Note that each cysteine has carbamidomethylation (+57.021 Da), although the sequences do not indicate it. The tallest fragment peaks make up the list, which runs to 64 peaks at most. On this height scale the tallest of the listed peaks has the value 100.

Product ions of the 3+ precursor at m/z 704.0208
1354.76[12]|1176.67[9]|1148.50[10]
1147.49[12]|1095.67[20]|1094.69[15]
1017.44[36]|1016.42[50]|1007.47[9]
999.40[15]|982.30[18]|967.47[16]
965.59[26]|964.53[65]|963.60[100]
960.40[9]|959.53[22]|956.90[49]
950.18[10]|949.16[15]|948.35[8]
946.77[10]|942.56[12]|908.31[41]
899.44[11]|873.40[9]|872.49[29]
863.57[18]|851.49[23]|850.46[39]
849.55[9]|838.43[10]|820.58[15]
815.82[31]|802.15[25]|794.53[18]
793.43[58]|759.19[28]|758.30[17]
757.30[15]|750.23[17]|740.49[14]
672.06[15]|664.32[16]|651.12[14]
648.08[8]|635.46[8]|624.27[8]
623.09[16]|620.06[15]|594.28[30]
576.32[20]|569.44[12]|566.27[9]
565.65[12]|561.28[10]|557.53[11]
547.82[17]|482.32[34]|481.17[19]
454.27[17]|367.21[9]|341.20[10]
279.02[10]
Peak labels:
- y3, 367.21
- y4, 481.17
- y5, 594.28
- y6, 757.30
- y8, 959.53
- y9, 1016.42
- y10, 1147.49
- b4, 454.27
- b6, 664.32
- b7, 793.43
- b8, 850.46
- b9, 963.60
- b9++, 482.32
- b10, 1094.69
- b10++, 547.82
- b12++, 620.06
- b14++, 759.19
- b15++, 815.82
- b17++, 908.31
- y9-NH3, 999.40
- b16-H2O++, 863.57
- b11++ or y5-H2O, 576.32
- b16++ or y7, 872.49
- b7 13C, 794.53
- b8 13C, 851.49
- y8 13C, 960.40
- b9 13C, 964.53
- y9 13C, 1017.44
- y10 13C, 1148.50
Peptide: VILQPLEGIMGSDYINANY
Confidence in the match: 99%
Formula: C95H148N22O30S | Theoretical neutral mass: 2109.0452 Da | Error: -2.2 ppm | Intensity explained: 63% | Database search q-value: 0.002 | Specificity: one end was not made by the enzyme

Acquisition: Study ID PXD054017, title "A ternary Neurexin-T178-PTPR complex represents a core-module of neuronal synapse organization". Species in the dataset: Mus musculus and Rattus norvegicus. Sample conditions: material: brain membrane fraction; treatment: affinity purification with anti-PTPRS; method: Orbitrap Elite, CID top10. Proteolytic enzyme: trypsin. MS2 fragmentation method: CID. Fragments were measured at unit resolution, so match them within 0.5 m/z.